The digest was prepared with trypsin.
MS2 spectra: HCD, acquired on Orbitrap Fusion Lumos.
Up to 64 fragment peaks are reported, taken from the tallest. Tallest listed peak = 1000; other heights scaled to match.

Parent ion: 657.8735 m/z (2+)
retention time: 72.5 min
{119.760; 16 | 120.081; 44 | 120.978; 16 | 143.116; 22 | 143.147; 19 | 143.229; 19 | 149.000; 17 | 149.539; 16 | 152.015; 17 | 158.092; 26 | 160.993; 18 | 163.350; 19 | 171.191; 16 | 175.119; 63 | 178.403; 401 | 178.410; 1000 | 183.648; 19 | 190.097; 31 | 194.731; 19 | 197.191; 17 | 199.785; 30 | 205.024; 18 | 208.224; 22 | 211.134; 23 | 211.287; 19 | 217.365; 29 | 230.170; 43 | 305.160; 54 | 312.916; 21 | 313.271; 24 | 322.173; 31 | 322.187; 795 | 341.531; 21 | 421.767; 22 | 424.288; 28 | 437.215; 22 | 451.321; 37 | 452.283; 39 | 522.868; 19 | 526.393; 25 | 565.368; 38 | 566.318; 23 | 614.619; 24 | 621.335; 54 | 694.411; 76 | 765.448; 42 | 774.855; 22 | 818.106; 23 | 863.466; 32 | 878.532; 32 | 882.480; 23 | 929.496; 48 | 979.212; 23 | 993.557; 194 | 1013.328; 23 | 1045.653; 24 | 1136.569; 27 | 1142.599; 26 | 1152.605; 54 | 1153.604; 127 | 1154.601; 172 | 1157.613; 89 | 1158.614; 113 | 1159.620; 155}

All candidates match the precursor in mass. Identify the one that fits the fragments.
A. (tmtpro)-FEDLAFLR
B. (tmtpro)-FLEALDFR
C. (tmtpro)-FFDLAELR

Answer: B
How many b and y ions match? 3 for A, 11 for B and 3 for C.

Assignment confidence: very strong, 99%
Identified fragments: y2 at 322.19, b6 at 993.56, b3 at 694.41, y1 at 175.12, y2-NH3 at 305.16, y5 at 621.34, immonium F at 120.08, b4 at 765.45, b1 at 452.28, b2 at 565.37, b5 at 878.53, y7 at 863.47, a1 at 424.29, y1-NH3 at 158.09, y3 at 437.22